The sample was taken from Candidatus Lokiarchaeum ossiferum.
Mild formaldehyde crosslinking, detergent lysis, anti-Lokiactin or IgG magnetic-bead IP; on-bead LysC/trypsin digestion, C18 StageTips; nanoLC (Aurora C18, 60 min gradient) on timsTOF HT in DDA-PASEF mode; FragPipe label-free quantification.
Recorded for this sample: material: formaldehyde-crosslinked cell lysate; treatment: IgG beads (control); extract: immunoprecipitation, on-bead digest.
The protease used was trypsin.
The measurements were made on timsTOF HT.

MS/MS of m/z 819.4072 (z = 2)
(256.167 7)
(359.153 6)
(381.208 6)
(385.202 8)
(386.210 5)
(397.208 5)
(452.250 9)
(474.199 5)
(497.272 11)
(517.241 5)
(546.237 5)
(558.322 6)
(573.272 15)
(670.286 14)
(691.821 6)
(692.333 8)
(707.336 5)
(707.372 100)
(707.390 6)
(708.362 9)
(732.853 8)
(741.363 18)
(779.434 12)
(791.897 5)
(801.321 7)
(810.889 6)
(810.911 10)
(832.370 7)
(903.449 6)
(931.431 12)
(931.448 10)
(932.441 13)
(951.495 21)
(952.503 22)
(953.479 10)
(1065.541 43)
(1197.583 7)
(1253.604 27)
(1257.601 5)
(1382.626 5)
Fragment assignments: y3 +YAK 381.208, y4 +A 452.250, y7 +PSA 707.372, y9 +ML 951.495, y10 +N 1065.541, y12 +GM 1253.604, y13 +E 1382.626, y13++ 691.821, y14++ +V 741.363, b3 +GVV 256.167, b4 +E 385.202, b6 +GM 573.272, b9 +NML 931.431, b13 1257.601, y14-NH3++ 732.853, b7-NH3 670.286, b8-NH3 801.321, precursor-NH3++ 810.889, b9 13C 932.441, y9 13C 952.503
Putative peptide: GVVEGMNMLPSAAYAK (high)
Modified residues: none
Elemental formula: C71H116N18O22S2
Error: +2.8 ppm
Matched intensity: 71%
Protein's organism: Candidatus Lokiarchaeum
Order not shown by the fragments: G1-V2, G5-M6, M8-L9, P10-A12, Y14-K16